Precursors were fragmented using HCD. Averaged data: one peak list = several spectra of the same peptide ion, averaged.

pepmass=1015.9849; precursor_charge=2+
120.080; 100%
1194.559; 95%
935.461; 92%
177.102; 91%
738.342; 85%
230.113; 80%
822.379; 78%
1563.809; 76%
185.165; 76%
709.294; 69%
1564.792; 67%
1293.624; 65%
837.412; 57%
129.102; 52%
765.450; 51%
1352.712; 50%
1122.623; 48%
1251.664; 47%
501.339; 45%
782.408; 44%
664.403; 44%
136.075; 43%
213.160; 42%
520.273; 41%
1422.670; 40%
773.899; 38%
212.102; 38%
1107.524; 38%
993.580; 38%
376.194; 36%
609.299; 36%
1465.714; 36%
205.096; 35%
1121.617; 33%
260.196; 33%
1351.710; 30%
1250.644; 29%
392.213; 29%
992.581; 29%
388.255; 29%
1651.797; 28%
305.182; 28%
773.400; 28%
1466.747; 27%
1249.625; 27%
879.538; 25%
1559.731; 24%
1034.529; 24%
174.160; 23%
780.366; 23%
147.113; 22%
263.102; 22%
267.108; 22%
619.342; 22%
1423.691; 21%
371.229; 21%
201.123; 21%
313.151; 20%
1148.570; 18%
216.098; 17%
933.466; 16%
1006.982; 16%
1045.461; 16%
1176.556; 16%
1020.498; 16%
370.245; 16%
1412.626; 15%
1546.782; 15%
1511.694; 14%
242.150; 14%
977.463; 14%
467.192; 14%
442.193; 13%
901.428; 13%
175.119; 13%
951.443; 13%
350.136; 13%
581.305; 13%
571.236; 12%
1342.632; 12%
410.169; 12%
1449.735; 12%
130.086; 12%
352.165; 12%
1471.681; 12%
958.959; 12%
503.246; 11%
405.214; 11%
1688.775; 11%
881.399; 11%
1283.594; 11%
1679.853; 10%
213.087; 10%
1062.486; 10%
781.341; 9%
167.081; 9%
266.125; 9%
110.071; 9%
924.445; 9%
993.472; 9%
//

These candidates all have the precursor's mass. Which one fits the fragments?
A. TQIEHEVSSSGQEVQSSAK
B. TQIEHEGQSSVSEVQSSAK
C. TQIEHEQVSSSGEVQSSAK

It is A, TQIEHEVSSSGQEVQSSAK.

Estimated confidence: high
Assigned peaks:
ion	m/z
H immonium	110.071
y1-H2O+	129.102
y1-NH3+	130.086
y1+	147.113
y2-NH3+	201.123
b2-H2O+	212.102
b2-NH3+	213.087
b2+	230.113
y3+	305.182
y4+	392.213
y5-NH3+	503.246
y5+	520.273
a5+	581.305
b5+	609.299
y6+	619.342
b6+	738.342
y15++	780.366
b7+	837.412
y17++	901.428
b8+	924.445
y9+	933.466
b9-H2O+	993.472
parent-H2O++	1006.982
y10+	1020.498
y11+	1107.524
y12-H2O+	1176.556
y12+	1194.559
b12+	1283.594
y13+	1293.624
b13+	1412.626
y14+	1422.670
y14+ isotope	1423.691
b14+	1511.694
y15+	1559.731
y16+	1688.775